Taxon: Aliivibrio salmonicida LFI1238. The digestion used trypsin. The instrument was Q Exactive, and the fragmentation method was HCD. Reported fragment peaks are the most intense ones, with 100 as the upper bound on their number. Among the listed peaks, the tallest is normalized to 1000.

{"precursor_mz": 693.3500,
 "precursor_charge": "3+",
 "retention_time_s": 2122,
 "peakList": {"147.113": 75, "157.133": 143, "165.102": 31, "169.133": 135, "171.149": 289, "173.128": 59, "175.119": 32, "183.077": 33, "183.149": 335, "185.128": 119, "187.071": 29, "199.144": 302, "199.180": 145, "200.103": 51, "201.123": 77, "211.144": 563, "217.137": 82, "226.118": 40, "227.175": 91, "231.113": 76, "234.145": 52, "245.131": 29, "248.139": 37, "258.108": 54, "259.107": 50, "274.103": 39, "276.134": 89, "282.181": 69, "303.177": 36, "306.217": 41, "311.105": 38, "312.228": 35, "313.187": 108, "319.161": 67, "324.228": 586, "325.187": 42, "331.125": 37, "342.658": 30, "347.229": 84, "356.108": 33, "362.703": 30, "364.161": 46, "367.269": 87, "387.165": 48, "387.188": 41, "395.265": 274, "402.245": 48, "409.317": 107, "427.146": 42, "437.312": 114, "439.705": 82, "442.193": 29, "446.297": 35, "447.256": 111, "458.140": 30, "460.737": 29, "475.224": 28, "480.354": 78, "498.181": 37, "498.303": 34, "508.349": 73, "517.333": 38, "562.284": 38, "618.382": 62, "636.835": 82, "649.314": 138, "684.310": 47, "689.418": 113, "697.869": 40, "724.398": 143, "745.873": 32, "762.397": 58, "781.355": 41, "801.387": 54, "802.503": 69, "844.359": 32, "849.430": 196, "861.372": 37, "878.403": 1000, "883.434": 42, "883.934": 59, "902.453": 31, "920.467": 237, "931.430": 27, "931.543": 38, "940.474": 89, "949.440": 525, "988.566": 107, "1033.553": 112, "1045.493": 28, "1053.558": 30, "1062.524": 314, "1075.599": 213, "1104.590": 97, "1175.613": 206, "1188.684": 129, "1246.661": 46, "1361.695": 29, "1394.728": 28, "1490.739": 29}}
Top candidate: LAQFQEDAAALASISDKGDK (near certain)
Theoretical neutral mass: 2077.0328 Da | Precursor error: -2.2 ppm | Cleavages seen: 15 of 19 | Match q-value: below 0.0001 | Order taken from the database: L1-A2, F4-Q5, G18-D19
Fragment matches: 920.467 [y9], 849.430 [y8], 157.133 [a2], 649.314 [y6], 185.128 [b2], 1033.553 [y10], 447.256 [y4], 313.187 [b3], 1104.590 [y11], 147.113 [y1], 319.161 [y3], 883.934 [y17^2 isotope], 762.397 [y7], 801.387 [y16-17^2], 1246.661 [y13], 883.434 [y17^2], 562.284 [y5], 745.873 [y15^2], 902.453 [y9-18], 460.737 [y9^2], 1361.695 [y14], 1490.739 [y15], 1045.493 [b10]
Another precursor seems to contribute: VVLSGEIATAVTVK (2+), giving 199.144 [b2], 312.228 [b3], 347.229 [y3], 446.297 [y4], 517.333 [y5], 618.382 [y6], 689.418 [y7], 802.503 [y8], 931.543 [y9], 988.566 [y10], 1075.599 [y11], 1188.684 [y12]